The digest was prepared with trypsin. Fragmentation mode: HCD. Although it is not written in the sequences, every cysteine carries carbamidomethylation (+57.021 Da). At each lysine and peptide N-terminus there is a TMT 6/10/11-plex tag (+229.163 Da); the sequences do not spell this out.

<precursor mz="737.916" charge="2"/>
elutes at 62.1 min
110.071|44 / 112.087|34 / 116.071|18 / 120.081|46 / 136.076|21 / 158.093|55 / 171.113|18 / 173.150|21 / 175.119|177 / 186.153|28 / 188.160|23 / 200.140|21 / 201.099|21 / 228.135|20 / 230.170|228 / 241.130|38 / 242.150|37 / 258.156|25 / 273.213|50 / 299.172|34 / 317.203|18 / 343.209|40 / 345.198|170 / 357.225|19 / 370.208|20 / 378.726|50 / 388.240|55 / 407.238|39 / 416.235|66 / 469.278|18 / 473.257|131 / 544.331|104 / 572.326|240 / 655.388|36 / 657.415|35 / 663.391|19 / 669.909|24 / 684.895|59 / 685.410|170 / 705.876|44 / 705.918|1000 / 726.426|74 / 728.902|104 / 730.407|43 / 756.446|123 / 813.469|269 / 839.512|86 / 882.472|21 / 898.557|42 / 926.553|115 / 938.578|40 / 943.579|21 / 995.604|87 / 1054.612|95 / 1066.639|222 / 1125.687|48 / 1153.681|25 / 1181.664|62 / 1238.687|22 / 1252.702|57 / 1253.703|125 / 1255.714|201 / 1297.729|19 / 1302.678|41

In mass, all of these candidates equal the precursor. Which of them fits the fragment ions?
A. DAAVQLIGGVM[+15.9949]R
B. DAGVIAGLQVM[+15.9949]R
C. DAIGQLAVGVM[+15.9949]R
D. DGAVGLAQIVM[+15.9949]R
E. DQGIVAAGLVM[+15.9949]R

Pick B, DAGVIAGLQVM[+15.9949]R. For the b and y ions, the match counts are 5 for A, 11 for B, 5 for C, 7 for D and 6 for E.

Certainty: 99%
Marked peaks:
175.119 y1
345.198 b1
416.235 b2
473.257 b3
572.326 b4
685.410 b5
756.446 b6
813.469 b7
926.553 b8
1054.612 b9
1153.681 b10
158.093 y1-NH3
258.156 y2-CH4SO
357.225 y3-CH4SO
655.388 y6-CH4SO
726.426 y7-CH4SO
839.512 y8-CH4SO
938.578 y9-CH4SO
995.604 y10-CH4SO
1066.639 y11-CH4SO
317.203 a1
388.240 a2
544.331 a4
657.415 a5
898.557 a8
1125.687 a10
705.918 prec-CH4SO²⁺
228.135 int. AGV
242.150 int. IAG
299.172 int. GLQ
370.208 int. AGLQ
112.087 immonium R-NH3
230.170 cleaved tag